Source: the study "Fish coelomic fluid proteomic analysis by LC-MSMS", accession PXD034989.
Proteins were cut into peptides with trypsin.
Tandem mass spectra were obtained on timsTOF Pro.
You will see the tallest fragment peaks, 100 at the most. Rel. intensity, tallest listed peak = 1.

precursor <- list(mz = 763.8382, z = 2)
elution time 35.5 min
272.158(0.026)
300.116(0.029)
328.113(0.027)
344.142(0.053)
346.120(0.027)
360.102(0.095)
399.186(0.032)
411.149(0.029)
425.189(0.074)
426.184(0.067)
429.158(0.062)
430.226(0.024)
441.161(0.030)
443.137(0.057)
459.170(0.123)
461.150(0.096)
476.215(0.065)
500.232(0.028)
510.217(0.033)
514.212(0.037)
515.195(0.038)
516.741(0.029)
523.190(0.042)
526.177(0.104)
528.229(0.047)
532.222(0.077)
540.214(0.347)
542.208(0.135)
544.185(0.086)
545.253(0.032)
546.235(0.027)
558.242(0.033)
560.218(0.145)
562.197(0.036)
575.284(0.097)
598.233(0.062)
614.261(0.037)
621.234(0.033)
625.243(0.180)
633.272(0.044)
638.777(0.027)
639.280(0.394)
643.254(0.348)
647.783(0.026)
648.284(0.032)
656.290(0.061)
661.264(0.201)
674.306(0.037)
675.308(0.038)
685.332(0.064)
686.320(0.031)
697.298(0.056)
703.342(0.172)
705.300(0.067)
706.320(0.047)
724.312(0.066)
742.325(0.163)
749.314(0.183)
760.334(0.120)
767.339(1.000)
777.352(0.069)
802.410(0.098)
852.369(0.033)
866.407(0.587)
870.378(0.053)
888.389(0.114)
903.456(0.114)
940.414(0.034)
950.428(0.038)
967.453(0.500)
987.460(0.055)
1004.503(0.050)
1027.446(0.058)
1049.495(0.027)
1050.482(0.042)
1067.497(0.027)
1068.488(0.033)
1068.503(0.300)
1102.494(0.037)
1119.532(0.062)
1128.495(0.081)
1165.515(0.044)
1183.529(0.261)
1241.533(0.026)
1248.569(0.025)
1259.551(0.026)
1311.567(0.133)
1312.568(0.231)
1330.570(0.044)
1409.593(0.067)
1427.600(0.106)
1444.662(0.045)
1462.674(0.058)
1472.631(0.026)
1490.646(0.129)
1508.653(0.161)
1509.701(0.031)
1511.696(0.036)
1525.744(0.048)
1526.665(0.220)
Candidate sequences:
  VDEDTTVQVDMM[Oxidation]K	0.50
  VDEDTTVQVDM[Oxidation]MK	0.45
Interpreted peaks, taking the likeliest candidate:
344.142  b3
360.102  int DED
425.189  y3
430.226  int TTVQ
441.161  b4-H2O
459.170  b4
461.150  int DEDT
476.215  y4-CH4SO
523.190  y4-NH3
532.222  a5
540.214  y4
542.208  b5-H2O
560.218  b5
575.284  y5-CH4SO
633.272  a6
639.280  y5
643.254  b6-H2O
647.783  y11-H2O 2+
648.284  y11-H2O 2+ isotope
661.264  b6
703.342  y6-CH4SO
705.300  y12-H2O 2+
742.325  b7-H2O
760.334  b7
767.339  y6
802.410  y7-CH4SO
866.407  y7
870.378  b8-H2O
888.389  b8
903.456  y8-CH4SO
950.428  y8-NH3
967.453  y8
987.460  b9
1004.503  y9-CH4SO
1050.482  y9-H2O
1068.503  y9
1102.494  b10
1119.532  y10-CH4SO
1165.515  y10-H2O
1183.529  y10
1248.569  y11-CH4SO
1312.568  y11
1409.593  y12-H2O
1427.600  y12
1526.665  parent